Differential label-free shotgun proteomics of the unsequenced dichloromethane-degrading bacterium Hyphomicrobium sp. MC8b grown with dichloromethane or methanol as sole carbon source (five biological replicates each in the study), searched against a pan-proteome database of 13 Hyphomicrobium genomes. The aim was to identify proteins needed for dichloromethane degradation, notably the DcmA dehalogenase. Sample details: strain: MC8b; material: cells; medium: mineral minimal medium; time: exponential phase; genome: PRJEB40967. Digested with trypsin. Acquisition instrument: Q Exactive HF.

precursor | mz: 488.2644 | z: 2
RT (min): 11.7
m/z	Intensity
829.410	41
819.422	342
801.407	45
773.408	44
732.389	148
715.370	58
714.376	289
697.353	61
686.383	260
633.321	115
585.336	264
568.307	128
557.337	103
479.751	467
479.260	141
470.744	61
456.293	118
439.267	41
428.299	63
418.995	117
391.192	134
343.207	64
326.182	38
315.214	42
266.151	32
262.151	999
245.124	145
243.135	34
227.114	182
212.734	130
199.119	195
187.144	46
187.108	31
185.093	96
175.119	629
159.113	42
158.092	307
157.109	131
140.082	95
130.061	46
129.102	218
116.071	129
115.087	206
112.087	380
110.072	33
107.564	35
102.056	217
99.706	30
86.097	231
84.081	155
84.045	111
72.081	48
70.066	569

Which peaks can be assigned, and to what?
[(175.119, "y1"), (262.151, "y2"), (391.192, "y3"), (633.321, "y5"), (732.389, "y6"), (819.422, "y7"), (343.207, "b3"), (456.293, "b4"), (585.336, "b5"), (714.376, "b6"), (801.407, "b7"), (157.109, "y1-H2O"), (158.092, "y1-NH3"), (245.124, "y2-NH3"), (227.114, "b2-NH3"), (326.182, "b3-NH3"), (439.267, "b4-NH3"), (568.307, "b5-NH3"), (697.353, "b6-NH3"), (315.214, "a3"), (428.299, "a4"), (557.337, "a5"), (686.383, "a6"), (479.260, "precursor-H2O++"), (479.751, "precursor-NH3++"), (159.113, "int SV-CO"), (187.108, "int SV"), (243.135, "int LE"), (72.081, "immonium V"), (84.045, "immonium E-H2O"), (86.097, "immonium L/I"), (102.056, "immonium E"), (112.087, "immonium R-NH3")]

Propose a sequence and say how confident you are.
RSVLEESR (0.99)

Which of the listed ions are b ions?
b3, b4, b5, b6 and b7.

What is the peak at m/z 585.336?
Assignment for m/z 585.336: b5, i.e. the first 5 residues (RSVLE), charge 1+.

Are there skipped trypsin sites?
Count: 1. Location: after R1.